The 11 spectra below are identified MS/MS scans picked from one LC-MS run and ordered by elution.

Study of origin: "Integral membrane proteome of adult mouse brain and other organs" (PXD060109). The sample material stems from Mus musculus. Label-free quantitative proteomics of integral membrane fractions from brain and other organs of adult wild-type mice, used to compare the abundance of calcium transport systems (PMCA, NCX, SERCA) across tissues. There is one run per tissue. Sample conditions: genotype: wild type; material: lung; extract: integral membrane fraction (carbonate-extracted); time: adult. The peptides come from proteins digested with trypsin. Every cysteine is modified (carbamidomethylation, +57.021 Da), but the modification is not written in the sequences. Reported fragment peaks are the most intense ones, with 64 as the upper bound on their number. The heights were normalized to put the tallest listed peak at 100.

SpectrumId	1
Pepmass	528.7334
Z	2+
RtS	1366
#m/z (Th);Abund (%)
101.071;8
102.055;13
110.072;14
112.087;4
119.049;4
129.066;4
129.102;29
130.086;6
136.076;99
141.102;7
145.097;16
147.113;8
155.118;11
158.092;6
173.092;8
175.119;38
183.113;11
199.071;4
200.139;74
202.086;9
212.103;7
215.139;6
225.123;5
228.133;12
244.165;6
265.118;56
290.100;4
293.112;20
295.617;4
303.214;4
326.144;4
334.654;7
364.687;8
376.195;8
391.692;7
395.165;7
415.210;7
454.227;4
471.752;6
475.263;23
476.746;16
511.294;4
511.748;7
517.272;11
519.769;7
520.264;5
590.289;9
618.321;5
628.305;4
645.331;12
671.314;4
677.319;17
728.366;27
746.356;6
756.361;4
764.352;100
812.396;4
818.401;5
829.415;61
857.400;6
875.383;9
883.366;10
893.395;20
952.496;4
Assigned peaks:
y1 +R	175.119
y3 +NS	376.195
y4 +V	475.263
y5 +D	590.289
y6 +S	677.319
y7 +S	764.352
y8 +E	893.395
b2 +YE	293.112
y1-NH3	158.092
y8-H2O	875.383
a2	265.118
internal-SSD	290.100
immonium E	102.055
immonium R-NH3	112.087
immonium Y	136.076
Top candidate: YESSDVNSR (firm)

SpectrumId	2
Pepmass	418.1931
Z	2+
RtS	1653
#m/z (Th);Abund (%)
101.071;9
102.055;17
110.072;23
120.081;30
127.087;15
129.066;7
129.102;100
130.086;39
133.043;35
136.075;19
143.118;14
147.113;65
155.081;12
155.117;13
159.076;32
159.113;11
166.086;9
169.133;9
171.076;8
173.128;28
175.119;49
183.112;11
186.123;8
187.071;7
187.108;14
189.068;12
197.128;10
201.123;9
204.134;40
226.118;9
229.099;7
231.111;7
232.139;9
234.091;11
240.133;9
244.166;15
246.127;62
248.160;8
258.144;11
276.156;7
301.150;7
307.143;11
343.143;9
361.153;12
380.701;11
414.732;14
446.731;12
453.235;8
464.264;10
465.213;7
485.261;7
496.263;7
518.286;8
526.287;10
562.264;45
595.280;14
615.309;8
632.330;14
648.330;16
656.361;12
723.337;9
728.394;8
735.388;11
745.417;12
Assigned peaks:
y1 +K	147.113
y2 +C	307.143
y4 +SA	465.213
y5 +P	562.264
y1-H2O	129.102
y1-NH3	130.086
y3-NH3	361.153
a1	133.043
a2	246.127
Top candidate: CLPSACK (good)

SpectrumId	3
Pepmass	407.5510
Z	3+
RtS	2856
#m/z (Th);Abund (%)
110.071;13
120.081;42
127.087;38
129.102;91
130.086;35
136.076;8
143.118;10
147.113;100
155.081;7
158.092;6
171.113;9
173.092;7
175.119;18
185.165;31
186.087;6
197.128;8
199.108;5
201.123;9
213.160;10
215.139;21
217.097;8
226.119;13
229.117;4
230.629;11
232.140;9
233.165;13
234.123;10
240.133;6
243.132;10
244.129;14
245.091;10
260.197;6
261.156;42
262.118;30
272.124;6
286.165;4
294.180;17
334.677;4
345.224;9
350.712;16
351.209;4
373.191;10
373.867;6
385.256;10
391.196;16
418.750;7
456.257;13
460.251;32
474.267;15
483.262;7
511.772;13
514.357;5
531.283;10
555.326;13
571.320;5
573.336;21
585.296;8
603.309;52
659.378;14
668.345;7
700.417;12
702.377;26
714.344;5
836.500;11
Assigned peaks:
y1 +R	175.119
y3 +AV	345.224
y4 +D	460.251
y4²⁺	230.629
y5 +A	531.283
y6 +H	668.345
y6²⁺	334.677
y9²⁺ +PSL	483.262
y10²⁺ +G	511.772
y11³⁺ +P	373.867
b2 +TP	199.108
y1-NH3	158.092
a2	171.113
immonium H	110.071
Top candidate: TPGPSLHADAVR (good)

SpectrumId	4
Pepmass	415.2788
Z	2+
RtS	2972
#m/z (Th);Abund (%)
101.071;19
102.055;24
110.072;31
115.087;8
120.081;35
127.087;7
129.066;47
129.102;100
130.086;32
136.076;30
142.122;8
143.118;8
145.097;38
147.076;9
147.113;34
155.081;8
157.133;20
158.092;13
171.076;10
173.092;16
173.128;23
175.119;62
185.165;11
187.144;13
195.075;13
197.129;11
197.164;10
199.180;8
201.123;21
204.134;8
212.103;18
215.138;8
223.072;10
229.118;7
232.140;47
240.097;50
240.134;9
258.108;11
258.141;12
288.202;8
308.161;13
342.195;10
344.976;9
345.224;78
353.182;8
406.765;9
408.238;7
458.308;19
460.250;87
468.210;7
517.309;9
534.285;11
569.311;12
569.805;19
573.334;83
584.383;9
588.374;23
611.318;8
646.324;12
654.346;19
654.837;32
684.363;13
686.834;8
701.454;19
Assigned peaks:
y1 +K	147.113
y5	588.374
y6 +L	701.454
y1-H2O	129.102
y1-NH3	130.086
y2-NH3	258.141
precursor-NH3²⁺	406.765
immonium Q	101.071
Top candidate: KLSLLQK (good)

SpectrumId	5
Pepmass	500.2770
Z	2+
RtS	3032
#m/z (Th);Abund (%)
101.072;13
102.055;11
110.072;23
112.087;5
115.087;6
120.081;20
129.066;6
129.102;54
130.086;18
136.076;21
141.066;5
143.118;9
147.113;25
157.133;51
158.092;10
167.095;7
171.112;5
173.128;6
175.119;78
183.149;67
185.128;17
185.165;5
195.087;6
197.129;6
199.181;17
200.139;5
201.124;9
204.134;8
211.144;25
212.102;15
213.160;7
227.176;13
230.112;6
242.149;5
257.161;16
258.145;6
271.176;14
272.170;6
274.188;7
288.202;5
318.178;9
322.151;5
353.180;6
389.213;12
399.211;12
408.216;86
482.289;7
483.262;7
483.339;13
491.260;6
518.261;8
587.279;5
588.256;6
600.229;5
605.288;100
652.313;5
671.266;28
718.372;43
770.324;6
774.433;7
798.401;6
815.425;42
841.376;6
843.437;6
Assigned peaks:
y1 +K	147.113
y2 +G	204.134
y3 +N	318.178
y4 +A	389.213
y5 +E	518.261
y6 +S	605.288
y7 +L	718.372
y8 +P	815.425
y8²⁺	408.216
b2 +AL	185.128
y1-H2O	129.102
y1-NH3	130.086
y6-H2O	587.279
y6-NH3	588.256
y8-NH3	798.401
y8-H2O²⁺	399.211
a2	157.133
internal-LS-CO	173.128
internal-LP-CO	183.149
internal-LS	201.124
internal-LP	211.144
immonium E	102.055
Top candidate: ALPLSEANGK (firm)

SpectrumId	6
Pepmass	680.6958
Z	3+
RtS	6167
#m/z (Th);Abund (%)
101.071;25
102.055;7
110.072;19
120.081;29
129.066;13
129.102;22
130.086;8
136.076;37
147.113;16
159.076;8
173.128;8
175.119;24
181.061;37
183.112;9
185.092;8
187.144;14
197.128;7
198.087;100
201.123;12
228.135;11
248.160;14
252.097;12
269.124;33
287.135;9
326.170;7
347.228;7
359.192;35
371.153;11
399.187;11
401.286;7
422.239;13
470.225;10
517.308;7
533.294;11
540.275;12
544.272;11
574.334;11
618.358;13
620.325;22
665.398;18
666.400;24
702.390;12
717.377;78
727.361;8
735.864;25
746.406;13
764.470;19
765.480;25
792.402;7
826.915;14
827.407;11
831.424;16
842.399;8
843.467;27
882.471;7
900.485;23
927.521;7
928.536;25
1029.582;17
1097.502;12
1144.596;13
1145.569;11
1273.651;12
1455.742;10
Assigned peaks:
y1 +R	175.119
y5	517.308
y6 +T	618.358
y8 +GA	746.406
y9 +P	843.467
y9²⁺	422.239
y10 +G	900.485
b2 +TG	159.076
b3 +Q	287.135
y10-H2O	882.471
b3-H2O	269.124
immonium Q	101.071
Top candidate: TGQPDLLGSGTLGPGATATLGR (good)

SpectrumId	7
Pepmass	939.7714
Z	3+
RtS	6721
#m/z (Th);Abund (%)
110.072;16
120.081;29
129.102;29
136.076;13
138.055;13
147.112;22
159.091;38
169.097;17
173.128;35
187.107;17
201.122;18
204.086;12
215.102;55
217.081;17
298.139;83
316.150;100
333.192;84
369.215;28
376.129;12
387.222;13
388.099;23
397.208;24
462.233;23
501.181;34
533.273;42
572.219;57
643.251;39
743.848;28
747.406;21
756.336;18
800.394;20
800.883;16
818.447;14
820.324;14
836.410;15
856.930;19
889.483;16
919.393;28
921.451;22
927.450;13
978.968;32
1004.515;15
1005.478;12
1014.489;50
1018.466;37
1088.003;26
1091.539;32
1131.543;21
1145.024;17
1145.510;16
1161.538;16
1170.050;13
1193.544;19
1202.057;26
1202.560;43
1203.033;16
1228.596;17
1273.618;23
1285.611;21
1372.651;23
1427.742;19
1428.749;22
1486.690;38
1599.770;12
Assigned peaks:
y1 +K	147.112
y2 +W	333.192
y3 +E	462.233
y4 +A	533.273
y6 +TI	747.406
y7 +A	818.447
y8 +A	889.483
y9 +D	1004.515
y10 +S	1091.539
y11 +H	1228.596
y12 +G	1285.611
y13 +S	1372.651
y14 +N	1486.690
y14²⁺	743.848
y15 +I	1599.770
y15²⁺	800.394
y16²⁺ +L	856.930
y17²⁺ +E	921.451
y18²⁺ +D	978.968
y19²⁺ +A	1014.489
y20²⁺ +M[Oxidation]	1088.003
y21²⁺ +N	1145.024
y22²⁺ +N	1202.057
b2 +VD	215.102
b3 +T	316.150
y1-H2O	129.102
y19-H2O²⁺	1005.478
y22-CH4SO²⁺	1170.050
y22-NH3²⁺	1193.544
b3-H2O	298.139
b4-H2O	397.208
a2	187.107
internal-TV-CO	173.128
internal-TV	201.122
internal-DT	217.081
internal-NNM[Oxidation]	376.129
immonium H	110.072
immonium W	159.091
y22²⁺ 13C	1202.560
Top candidate: VDTVNNM[Oxidation]ADELINSGHSDAATIAEWK (firm)

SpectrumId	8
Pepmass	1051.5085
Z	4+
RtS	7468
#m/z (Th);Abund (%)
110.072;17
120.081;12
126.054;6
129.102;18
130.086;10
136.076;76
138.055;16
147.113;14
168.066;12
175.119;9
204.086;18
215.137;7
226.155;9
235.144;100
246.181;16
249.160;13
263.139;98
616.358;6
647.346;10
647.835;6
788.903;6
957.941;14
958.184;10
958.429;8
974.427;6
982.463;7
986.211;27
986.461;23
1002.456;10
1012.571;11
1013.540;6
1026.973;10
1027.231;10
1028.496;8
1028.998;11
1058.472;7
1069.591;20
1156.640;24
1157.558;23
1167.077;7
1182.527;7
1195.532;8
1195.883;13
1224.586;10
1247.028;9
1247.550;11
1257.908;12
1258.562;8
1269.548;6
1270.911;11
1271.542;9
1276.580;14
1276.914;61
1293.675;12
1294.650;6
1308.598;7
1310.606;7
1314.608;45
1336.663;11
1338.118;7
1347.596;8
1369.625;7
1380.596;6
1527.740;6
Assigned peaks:
y1 +K	147.113
y2 +V	246.181
y5 +QEI	616.358
y9	1012.571
y10 +G	1069.591
y11 +S	1156.640
y12 +H	1293.675
y12²⁺	647.346
y18²⁺	1028.496
y23²⁺	1336.663
y33³⁺	1276.580
b2 +VY	263.139
y1-H2O	129.102
y1-NH3	130.086
y20-H2O²⁺	1157.558
a2	235.144
internal-LT	215.137
internal-PK	226.155
immonium H	110.072
immonium F	120.081
immonium Y	136.076
y18²⁺ 13C	1028.998
Top candidate: VYIGGEDYEKEFTPKDYLTTYYSFHSGPVAEQEIVK (good)

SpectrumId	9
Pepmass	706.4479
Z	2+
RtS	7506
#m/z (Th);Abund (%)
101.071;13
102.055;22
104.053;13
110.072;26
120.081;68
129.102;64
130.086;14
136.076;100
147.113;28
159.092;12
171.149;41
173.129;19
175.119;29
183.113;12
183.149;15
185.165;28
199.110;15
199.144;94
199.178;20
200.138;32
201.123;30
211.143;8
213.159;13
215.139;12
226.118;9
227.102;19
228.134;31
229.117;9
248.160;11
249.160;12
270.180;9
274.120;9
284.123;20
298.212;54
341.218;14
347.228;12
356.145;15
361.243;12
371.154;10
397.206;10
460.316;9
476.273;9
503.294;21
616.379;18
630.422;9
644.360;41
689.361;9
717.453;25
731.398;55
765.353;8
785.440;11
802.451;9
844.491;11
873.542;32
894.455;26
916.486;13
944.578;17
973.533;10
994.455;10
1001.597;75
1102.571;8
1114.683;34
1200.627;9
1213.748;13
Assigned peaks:
y1 +K	147.113
y3 +SL	347.228
y4 +I	460.316
y6 +GL	630.422
y7 +S	717.453
y9 +GV	873.542
y10 +A	944.578
y11 +G	1001.597
y12 +I	1114.683
y13 +V	1213.748
b2 +VV	199.144
b3 +V	298.212
y1-H2O	129.102
y1-NH3	130.086
a2	171.149
internal-AGV	228.134
internal-VIG	270.180
internal-VIGA	341.218
Top candidate: VVVIGAGVSGLISLK (firm)

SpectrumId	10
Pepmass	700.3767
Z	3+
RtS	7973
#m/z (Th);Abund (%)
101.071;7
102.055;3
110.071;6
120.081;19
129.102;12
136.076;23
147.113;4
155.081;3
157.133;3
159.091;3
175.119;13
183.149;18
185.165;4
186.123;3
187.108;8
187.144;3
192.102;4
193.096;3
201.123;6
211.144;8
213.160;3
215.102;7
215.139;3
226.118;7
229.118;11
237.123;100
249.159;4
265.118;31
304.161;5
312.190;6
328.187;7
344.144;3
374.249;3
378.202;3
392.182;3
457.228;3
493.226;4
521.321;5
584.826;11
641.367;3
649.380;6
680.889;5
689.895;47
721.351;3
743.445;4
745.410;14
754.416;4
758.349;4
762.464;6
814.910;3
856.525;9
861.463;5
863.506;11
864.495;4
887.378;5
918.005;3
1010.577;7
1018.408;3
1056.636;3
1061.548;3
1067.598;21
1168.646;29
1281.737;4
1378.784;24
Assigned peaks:
y1 +R	175.119
y3 +AK	374.249
y4 +F	521.321
y5 +Q	649.380
y6 +L	762.464
y7 +T	863.506
y8 +F	1010.577
y9 +G	1067.598
y10 +T	1168.646
y10²⁺	584.826
y11 +I	1281.737
y11²⁺	641.367
y12 +P	1378.784
y12²⁺	689.895
y13²⁺ +E	754.416
y15²⁺ +DV	861.463
y16²⁺ +L	918.005
b2 +TY	265.118
b3 +L	378.202
b4 +D	493.226
y12-H2O²⁺	680.889
y13-H2O²⁺	745.410
a2	237.123
internal-PI-CO	183.149
internal-DV-CO	187.108
internal-IT-CO	187.144
internal-LD-CO	201.123
internal-PI	211.144
internal-DV	215.102
internal-IT	215.139
internal-LD	229.118
internal-PIT	312.190
internal-LDV	328.187
internal-DVE	344.144
internal-YLD	392.182
internal-LDVE	457.228
immonium Q	101.071
immonium E	102.055
immonium F	120.081
immonium Y	136.076
Top candidate: TYLDVEPITGFTLQFAKR (firm)

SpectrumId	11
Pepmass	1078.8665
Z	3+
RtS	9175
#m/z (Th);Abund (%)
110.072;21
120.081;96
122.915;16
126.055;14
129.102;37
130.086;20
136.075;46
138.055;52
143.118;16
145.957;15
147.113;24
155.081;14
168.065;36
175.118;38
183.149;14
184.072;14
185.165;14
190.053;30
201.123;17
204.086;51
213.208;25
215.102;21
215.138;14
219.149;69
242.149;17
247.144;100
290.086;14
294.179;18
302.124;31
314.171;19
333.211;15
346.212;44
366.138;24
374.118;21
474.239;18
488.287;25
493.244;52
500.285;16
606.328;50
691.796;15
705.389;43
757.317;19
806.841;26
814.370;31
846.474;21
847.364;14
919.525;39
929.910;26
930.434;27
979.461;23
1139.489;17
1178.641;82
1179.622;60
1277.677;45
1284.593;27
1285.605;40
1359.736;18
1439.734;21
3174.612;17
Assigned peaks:
y1 +K	147.113
y3 +SV	333.211
y4 +C	493.244
y5 +L	606.328
y6 +V	705.389
y8 +TL	919.525
y10 +VC	1178.641
y11 +V	1277.677
b2 +FV	247.144
b3 +V	346.212
b5 +AA	488.287
b12	1284.593
b18²⁺	929.910
b19²⁺ +V	979.461
y1-H2O	129.102
y1-NH3	130.086
y12-NH3	1359.736
b16-NH3²⁺	814.370
a2	219.149
internal-VT	201.123
internal-VD	215.102
internal-TL	215.138
internal-VAA	242.149
internal-VDV	314.171
internal-VCTL	474.239
immonium H	110.072
immonium F	120.081
b12 13C	1285.605
Top candidate: FVVAAGEDMHQVTDGSVDVVVCTLVLCSVK (good)